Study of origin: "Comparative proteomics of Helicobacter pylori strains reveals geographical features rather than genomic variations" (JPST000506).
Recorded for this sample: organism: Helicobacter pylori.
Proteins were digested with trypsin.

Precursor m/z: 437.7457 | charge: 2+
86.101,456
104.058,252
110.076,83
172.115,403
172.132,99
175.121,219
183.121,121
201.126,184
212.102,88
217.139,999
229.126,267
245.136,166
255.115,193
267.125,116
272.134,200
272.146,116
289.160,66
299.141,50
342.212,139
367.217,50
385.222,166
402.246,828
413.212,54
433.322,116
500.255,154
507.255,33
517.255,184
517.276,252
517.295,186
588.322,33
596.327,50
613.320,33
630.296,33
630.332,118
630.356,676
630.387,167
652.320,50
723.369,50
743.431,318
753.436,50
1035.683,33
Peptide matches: {"MLLDINR": "confident, 99%"}
Monoisotopic mass: 873.4742 Da
Mass error: +3.0 ppm
Share of listed intensity explained: 52%
Neutral mass: 873.477 Da
Order not shown by the fragments: none
Annotated peaks: y1+ (175.12), a2+ (217.14), b2+ (245.14), y2-NH3+ (272.13), y2+ (289.16), y3-NH3+ (385.22), y3+ (402.25), y4-NH3+ (500.26), y4+ (517.28), y5-NH3+ (613.32), y5+ (630.36), y6+ (743.43)